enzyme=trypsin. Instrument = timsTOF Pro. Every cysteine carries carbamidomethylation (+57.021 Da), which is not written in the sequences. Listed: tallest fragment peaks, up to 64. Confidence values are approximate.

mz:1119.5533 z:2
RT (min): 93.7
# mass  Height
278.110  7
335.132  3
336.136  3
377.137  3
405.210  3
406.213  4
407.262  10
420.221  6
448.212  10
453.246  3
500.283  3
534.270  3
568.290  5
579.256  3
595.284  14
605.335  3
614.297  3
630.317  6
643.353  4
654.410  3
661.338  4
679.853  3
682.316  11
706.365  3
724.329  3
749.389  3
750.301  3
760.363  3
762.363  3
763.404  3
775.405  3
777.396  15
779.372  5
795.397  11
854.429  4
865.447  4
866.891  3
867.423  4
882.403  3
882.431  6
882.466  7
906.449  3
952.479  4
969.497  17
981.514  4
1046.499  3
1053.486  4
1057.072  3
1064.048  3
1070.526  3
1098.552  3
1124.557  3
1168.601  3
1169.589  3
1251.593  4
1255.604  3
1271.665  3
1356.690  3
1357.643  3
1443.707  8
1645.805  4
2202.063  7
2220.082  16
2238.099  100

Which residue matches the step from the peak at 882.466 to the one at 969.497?
A difference of 87.031 is observed; it matches serine (S), residue mass 87.032.

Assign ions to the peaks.
407.262	y3
882.466	y7
969.497	y8
1168.601	y10
1255.604	y11
1356.690	y12
1443.707	y13
952.479	y17++
278.110	b2
335.132	b3
448.212	b4
595.284	b5
682.316	b6
795.397	b7
882.431	b8
1070.526	b10
865.447	y7-NH3
777.396	b7-H2O
1053.486	b10-NH3
1251.593	b12-H2O
420.221	a4
854.429	a8
2238.099	precursor
405.210	int GLFS

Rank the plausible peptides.
1) NYGLFSLSTSAQSNDFVLFK, probability 0.99

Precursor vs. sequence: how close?
Theoretical m/z = 1119.5575, thus error = -3.8 ppm.

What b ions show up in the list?
b2, b3, b4, b5, b6, b7, b8 and b10.

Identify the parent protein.
Pentraxin family member (LOC116049527, A0A8D0CY19, Sander lucioperca), residues 62 to 81.